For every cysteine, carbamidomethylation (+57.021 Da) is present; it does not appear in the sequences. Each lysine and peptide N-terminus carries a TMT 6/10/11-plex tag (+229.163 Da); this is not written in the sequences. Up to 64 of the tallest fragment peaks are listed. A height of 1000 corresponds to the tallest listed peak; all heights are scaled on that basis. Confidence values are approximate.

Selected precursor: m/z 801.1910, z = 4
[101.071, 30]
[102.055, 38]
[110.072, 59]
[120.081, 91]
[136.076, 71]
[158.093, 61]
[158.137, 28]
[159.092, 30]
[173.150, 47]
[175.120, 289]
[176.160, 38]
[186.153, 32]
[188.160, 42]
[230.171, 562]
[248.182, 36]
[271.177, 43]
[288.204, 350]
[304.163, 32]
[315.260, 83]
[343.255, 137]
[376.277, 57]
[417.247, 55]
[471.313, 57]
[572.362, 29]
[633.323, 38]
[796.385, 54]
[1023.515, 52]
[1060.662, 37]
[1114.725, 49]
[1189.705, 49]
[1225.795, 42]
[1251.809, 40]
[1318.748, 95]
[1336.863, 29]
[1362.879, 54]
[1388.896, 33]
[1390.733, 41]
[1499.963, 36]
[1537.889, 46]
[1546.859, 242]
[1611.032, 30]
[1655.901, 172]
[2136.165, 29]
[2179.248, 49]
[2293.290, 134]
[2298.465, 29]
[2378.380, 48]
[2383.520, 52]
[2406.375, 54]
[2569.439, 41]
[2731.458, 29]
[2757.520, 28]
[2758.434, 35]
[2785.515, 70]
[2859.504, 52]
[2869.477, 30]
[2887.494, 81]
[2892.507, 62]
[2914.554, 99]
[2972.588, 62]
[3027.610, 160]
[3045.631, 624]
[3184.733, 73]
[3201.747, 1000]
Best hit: LQTMKEELDFQKNIYSEELR (0.99)
Mods: only the fixed ones; Theoretical neutral mass: 3200.7360 Da; Error: -0.3 ppm; Taxon: Homo sapiens; Precursor neutral mass: 3200.735 Da
Fragment ions:
* 175.120 = y1
* 288.204 = y2
* 417.247 = y3
* 633.323 = y5
* 796.385 = y6
* 1023.515 = y8
* 1655.901 = y11
* 2731.458 = y18
* 2859.504 = y19
* 343.255 = b1
* 471.313 = b2
* 572.362 = b3
* 1060.662 = b5
* 1189.705 = b6
* 1318.748 = b7
* 1546.859 = b9
* 2179.248 = b12
* 2293.290 = b13
* 2406.375 = b14
* 2569.439 = b15
* 2785.515 = b17
* 2914.554 = b18
* 158.093 = y1-NH3
* 271.177 = y2-NH3
* 315.260 = a1
* 2378.380 = a14
* 2757.520 = a17
* 3201.747 = parent
* 101.071 = Q immonium
* 102.055 = E immonium
* 120.081 = F immonium
* 136.076 = Y immonium
* 230.171 = whole tag

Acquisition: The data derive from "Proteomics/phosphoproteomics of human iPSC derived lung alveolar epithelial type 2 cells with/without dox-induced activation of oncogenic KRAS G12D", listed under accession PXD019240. Taxon: Homo sapiens. Sample details: strain: iPSC line with NKX2-1 GFP and SFTPC tdTomato reporters; material: iPSC-derived alveolar epithelial type 2 cells; genotype: doxycycline-inducible KRAS G12D in AAVS1; extract: whole proteome; tmt mix: doxycycline vs vehicle. Protease: trypsin. Source instrument: Q Exactive HF-X. Processing: isotope clusters collapsed and converted to charge 1; other peaks left as measured.